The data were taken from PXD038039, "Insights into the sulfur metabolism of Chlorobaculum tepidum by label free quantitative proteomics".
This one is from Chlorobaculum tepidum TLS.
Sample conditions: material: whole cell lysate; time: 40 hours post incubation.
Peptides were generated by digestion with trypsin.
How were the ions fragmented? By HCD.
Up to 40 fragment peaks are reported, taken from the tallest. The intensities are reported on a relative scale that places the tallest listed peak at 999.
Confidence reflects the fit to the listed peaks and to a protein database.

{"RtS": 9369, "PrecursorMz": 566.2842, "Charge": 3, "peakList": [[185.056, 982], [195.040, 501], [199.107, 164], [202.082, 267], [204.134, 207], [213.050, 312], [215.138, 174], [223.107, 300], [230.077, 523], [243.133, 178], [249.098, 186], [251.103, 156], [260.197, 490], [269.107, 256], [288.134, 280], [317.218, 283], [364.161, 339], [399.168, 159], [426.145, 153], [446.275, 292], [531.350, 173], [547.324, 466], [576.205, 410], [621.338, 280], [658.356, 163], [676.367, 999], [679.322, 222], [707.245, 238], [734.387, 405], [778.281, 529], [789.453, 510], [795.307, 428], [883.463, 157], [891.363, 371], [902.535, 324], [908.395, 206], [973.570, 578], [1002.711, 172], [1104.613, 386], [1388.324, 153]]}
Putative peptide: DNPEHMALLETWLK
How sure: confident, 99%
Modified residues: none
Theoretical neutral mass: 1695.8290 Da
Matched intensity: 72%
Organism: Chlorobaculum tepidum
Peak assignments: 676.367 [y5]; 973.570 [y8]; 778.281 [b7-NH3]; 230.077 [b2]; 789.453 [y6]; 260.197 [y2]; 547.324 [y4]; 795.307 [b7]; 576.205 [b5-NH3]; 734.387 [y12 2+]; 1104.613 [y9]; 891.363 [b8-NH3]; 364.161 [internal-PEH]; 902.535 [y7]; 213.050 [b2-NH3]; 446.275 [y3]; 621.338 [y10 2+]; 288.134 [internal-TW]; 202.082 [a2]; 269.107 [internal-HM]; 707.245 [b6-NH3]; 679.322 [internal-PEHMAL]; 908.395 [b8]; 243.133 [internal-LE]; 215.138 [internal-LE-CO]; 658.356 [y5-H2O]